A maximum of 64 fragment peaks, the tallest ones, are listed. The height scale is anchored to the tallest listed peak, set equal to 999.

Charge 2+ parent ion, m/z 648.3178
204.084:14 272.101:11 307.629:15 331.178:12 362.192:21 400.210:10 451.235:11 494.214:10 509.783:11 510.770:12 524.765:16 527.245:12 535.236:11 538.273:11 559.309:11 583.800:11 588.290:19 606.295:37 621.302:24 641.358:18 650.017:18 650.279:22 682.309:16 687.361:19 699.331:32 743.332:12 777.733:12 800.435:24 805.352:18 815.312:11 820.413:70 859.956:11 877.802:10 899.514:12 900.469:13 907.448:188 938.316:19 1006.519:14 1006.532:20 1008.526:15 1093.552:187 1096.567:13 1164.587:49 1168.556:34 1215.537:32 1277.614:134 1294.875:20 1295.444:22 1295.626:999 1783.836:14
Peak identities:
| m/z | ion |
|---|---|
| 538.273 | y9-H2O++ |
| 606.295 | y5+ |
| 820.413 | y6+ |
| 907.448 | y7+ |
| 1006.519 | y8+ |
| 1093.552 | y9+ |
| 1164.587 | y10+ |
| 1295.626 | precursor+ |
ID: MASVSK[hydroxyisobutyryl]DGTWK (confidence 0.80); MASVSKDGTWK[hydroxyisobutyryl] (confidence 0.05)
The peaks do not settle the modification site.
Taxon: Mus musculus

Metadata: Source organism: Mus musculus. Sample details: material: kidney. Digestion of the proteins employed trypsin. Instrument of acquisition: timsTOF Pro. These are deconvoluted peaks, so an ion of higher charge, the precursor included, can appear at its 1+ m/z.